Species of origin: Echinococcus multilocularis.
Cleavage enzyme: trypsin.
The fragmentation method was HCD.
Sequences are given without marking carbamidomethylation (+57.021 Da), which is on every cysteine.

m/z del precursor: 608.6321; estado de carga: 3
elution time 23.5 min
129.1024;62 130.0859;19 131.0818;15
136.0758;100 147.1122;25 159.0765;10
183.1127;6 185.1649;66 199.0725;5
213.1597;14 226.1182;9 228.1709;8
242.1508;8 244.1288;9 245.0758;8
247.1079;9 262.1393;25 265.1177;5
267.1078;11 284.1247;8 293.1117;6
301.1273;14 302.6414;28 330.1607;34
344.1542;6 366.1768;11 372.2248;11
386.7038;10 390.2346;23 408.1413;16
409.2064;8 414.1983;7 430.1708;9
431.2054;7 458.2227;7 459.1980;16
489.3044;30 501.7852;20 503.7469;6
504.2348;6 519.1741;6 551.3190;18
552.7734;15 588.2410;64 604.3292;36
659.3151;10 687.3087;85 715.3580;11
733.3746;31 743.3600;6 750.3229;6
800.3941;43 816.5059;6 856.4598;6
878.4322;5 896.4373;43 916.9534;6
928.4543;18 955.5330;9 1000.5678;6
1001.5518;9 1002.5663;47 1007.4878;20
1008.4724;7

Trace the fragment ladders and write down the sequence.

Precursor neutral mass is 1822.874 Da (m/z 608.6321, charge state 3+).

y ladder, starting at 19.018 for water plus a proton, read from the C-terminus:
y1 147.1122: +128.0944 = K
y2 262.1393: +115.0271 = D
y3 390.2346: +128.0953 = K
y4 489.3044: +99.0698 = V
y5 604.3292: +115.0248 = D
y6 733.3746: +129.0454 = E
y7 896.4373: +163.0627 = Y
Interval from the last y ion to the full peptide (MH+): 927.44 = an unread stretch

b series, N-terminal residue first, counted from a proton (1.007):
b2 159.0765: +158.0692 = maybe A + S, or G + T; order not shown
b4 459.1980: +300.1215 = maybe H + Y, or N + W; order not shown
b5 588.2410: +129.0430 = E
b6 687.3087: +99.0677 = V
b7 800.3941: +113.0854 = L/I
b8 928.4543: +128.0602 = Q

What the steps support is {158.0692}{300.1215}EVLQYEDVKDK; they leave the rest open. Leu and Ile weigh the same, so both are written L.

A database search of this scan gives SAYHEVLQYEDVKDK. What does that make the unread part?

158.0692 = SA (calculated 158.069)
300.1215 = YH (calculated 300.122)
Calculated mass 1822.874 Da; observed 1822.874 Da.

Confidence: 0.99
Peaks accounted for:
m/z 147.11: y1
m/z 262.14: y2
m/z 390.23: y3
m/z 489.30: y4
m/z 604.33: y5
m/z 733.37: y6
m/z 896.44: y7
m/z 159.08: b2
m/z 459.20: b4
m/z 588.24: b5
m/z 687.31: b6
m/z 344.15: b6²⁺
m/z 800.39: b7
m/z 928.45: b8
m/z 129.10: y1-H2O
m/z 130.09: y1-NH3
m/z 244.13: y2-H2O
m/z 372.22: y3-H2O
m/z 715.36: y6-H2O
m/z 878.43: y7-H2O
m/z 503.75: y8-H2O²⁺
m/z 504.23: y8-NH3²⁺
m/z 743.36: y12-NH3²⁺
m/z 131.08: a2
m/z 431.21: a4
m/z 659.32: a6
m/z 185.16: int VL-CO
m/z 213.16: int VL
m/z 228.17: int VK
m/z 242.15: int LQ
m/z 245.08: int ED
m/z 265.12: int YE-CO
m/z 267.11: int HE
m/z 293.11: int YE
m/z 301.13: int YH
m/z 366.18: int HEV
m/z 408.14: int YED
m/z 430.17: int YHE
m/z 458.22: int DVKD
m/z 136.08: imm Y